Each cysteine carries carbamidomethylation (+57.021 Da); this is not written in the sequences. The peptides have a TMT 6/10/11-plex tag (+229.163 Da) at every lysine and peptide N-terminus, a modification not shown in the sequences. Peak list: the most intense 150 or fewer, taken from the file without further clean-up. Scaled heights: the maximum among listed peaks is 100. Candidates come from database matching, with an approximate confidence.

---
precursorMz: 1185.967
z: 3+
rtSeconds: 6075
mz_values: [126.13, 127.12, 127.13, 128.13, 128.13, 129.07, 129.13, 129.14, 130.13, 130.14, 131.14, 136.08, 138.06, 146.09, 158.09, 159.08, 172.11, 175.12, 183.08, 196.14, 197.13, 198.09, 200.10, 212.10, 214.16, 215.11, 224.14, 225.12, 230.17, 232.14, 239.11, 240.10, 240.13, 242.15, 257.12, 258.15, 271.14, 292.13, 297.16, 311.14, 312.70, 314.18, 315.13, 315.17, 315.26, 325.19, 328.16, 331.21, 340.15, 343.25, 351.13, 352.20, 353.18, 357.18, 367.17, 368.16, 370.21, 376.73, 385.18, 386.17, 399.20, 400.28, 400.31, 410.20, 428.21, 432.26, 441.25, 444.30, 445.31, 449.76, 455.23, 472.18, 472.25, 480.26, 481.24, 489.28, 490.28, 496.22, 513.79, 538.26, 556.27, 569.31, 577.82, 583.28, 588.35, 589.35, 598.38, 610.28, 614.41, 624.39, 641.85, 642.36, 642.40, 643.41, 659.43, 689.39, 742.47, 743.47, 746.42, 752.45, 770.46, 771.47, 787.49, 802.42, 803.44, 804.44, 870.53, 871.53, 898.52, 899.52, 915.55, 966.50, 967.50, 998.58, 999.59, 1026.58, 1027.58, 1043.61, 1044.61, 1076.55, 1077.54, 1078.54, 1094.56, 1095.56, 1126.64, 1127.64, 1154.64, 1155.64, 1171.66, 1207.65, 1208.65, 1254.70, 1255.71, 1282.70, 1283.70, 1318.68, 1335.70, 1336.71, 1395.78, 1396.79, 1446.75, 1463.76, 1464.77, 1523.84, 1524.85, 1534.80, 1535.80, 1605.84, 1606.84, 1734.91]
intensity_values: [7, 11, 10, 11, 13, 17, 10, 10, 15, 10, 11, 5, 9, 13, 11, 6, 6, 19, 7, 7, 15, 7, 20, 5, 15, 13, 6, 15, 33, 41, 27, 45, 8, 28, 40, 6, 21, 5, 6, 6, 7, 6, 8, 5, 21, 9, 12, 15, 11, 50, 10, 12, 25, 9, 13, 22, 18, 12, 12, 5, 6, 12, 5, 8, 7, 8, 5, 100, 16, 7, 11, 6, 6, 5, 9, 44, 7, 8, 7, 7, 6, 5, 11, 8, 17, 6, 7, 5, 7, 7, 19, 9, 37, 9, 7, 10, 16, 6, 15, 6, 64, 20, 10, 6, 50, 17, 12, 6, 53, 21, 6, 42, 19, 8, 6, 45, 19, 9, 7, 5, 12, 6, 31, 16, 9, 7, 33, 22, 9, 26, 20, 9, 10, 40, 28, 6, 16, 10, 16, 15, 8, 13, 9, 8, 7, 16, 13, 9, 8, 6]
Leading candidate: ITPTQQQQQIQLDAQAAQQLQYGGTVGTVGR
Confidence in the match: very strong, 99%
Formula: C149[13C]4H252N45[15N]O51 | Monoisotopic mass: 3554.8644 Da | Explained intensity: 77% | Cleavages seen: 26 of 30 | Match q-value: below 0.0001 | Taxon: Mus musculus | Order taken from the database: P3-T4, L12-Q15
Identified fragments: y1 (175.12), y2 (232.14), y3 (331.21), y4 (432.26), y5 (489.28), y6 (588.35), y7 (689.39), y8 (746.42), y9 (803.44), y10 (966.50), y11 (1094.56), y12 (1207.65), y13 (1335.70), y14 (1463.76), y15 (1534.80), y16 (1605.84), b1 (343.25), b2 (444.30), b4 (642.40), b5 (770.46), b6 (898.52), b7 (1026.58), b8 (1154.64), b9 (1282.70), b10 (1395.78), b11 (1523.84), y1-NH3 (158.09), y2-NH3 (215.11), y3-NH3 (314.18), y5-NH3 (472.25), y11-H2O (1076.55), y11-NH3 (1077.54), y13-NH3 (1318.68), y14-NH3 (1446.75), b4-H2O (624.39), b5-H2O (752.45), a1 (315.26), a4 (614.41), a5 (742.47), a6 (870.53), a7 (998.58), a8 (1126.64), a9 (1254.70), internal-GT (159.08), internal-AQ-CO (172.11), internal-AQ (200.10), internal-QI-CO (214.16), internal-GTV-H2O (240.13), internal-QI (242.15), internal-QQ (257.12), internal-GTV (258.15), internal-AQA (271.14), internal-QY (292.13), internal-DAQ (315.13), internal-GGTV (315.17), internal-AQQ (328.16), internal-QLD (357.18), internal-QQI (370.21), internal-QQQ (385.18), internal-DAQA (386.17), internal-QAAQ (399.20), internal-TPTQ (428.21), internal-AQQL (441.25), internal-PTQQ (455.23), internal-PTQQQ (583.28), immonium Y (136.08), intact tag (230.17), reporter ion (126.13), reporter ion (127.12), reporter ion (127.13), reporter ion (128.13), reporter ion (128.13), reporter ion (129.13), reporter ion (129.14), reporter ion (130.13), reporter ion (130.14), reporter ion (131.14), b2 13C (445.31), y5 13C (490.28), y6 13C (589.35), b4 13C (643.41), a5 13C (743.47), b5 13C (771.47), y9 13C (804.44), a6 13C (871.53), b6 13C (899.52), y10 13C (967.50), a7 13C (999.59), b7 13C (1027.58), y11-NH3 13C (1078.54), y11 13C (1095.56), a8 13C (1127.64), b8 13C (1155.64), y12 13C (1208.65), a9 13C (1255.71), b9 13C (1283.70), y13 13C (1336.71), b10 13C (1396.79), y14 13C (1464.77), b11 13C (1524.85), y15 13C (1535.80), y16 13C (1606.84)

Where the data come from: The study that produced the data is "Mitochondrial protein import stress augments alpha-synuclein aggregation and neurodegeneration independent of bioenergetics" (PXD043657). Taxonomy: Mus musculus. Recorded for this sample: material: spinal cord, Triton X-100 insoluble fraction; extract: 0.5% Triton X-100 insoluble fraction. Proteolysis was carried out with trypsin. Instrument for these spectra: Orbitrap Fusion Lumos.